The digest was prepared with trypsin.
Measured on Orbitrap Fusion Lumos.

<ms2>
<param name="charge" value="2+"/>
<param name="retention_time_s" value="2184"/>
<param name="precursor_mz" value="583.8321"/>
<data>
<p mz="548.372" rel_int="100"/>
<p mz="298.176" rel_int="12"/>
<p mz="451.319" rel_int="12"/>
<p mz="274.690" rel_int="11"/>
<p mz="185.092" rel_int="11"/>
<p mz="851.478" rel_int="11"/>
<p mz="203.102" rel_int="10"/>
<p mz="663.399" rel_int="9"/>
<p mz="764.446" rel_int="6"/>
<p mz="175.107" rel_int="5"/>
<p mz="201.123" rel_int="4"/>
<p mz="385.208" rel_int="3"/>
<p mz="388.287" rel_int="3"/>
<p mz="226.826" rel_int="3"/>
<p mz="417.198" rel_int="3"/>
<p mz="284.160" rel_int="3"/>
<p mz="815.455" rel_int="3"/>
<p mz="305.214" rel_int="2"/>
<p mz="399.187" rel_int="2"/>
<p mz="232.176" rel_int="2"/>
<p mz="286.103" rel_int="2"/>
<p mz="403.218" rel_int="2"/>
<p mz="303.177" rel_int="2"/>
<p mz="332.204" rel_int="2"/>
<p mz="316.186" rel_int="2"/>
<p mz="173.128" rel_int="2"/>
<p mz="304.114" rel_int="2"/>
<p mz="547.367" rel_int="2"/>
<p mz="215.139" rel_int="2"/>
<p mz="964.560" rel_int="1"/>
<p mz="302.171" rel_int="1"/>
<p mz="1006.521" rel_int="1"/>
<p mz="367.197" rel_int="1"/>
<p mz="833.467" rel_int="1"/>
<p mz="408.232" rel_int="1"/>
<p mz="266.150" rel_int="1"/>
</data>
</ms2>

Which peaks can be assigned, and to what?
mz,ion
548.372,y2+
298.176,b3-H2O+
451.319,y1+
185.092,b2-H2O+
851.478,y5+
203.102,b2+
663.399,y3+
764.446,y4+
175.107,a2+
201.123,int(LS)
385.208,b4-H2O+
417.198,int(LSTD)
284.160,int(TLS-H2O)
305.214,tag ion
286.103,int(STD-H2O)
403.218,b4+
316.186,b3+
173.128,int(LS-CO)
304.114,int(STD)
215.139,int(TL)
964.560,y6+
302.171,int(TLS)
833.467,y5-H2O+

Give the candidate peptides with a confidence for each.
TTLSTDPK(+304.21)
Estimated confidence: 0.99

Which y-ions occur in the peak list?
y1, y2, y3, y4, y5 and y6.

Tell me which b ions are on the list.
b2, b3 and b4.

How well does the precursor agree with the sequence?
Referenced to the computed m/z of 583.8330, the error is -1.6 ppm.

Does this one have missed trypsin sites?
None.